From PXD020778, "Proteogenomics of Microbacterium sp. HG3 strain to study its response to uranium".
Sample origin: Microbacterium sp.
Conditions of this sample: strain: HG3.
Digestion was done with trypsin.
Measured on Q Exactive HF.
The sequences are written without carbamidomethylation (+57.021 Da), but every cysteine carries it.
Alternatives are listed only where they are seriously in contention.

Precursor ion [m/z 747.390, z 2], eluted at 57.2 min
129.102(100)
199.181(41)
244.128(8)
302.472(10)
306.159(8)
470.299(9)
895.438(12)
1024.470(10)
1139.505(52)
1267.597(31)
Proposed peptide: LIKDEFEIAEMR
Chance of being right: 90%
Modified residues: none
Elemental formula: C66H108N16O21S
Theoretical neutral mass: 1492.7596 Da
Cleavages seen: 5 of 11
Neutral mass: 1492.765 Da
Order taken from the database: F6-E10, M11-R12
Labelled peaks:
129.102(100) (?)
199.181(41) (a2)
244.128(8) (int KD)
302.472(10) (?)
306.159(8) (y2)
470.299(9) (b4)
895.438(12) (y7)
1024.470(10) (y8)
1139.505(52) (y9)
1267.597(31) (y10)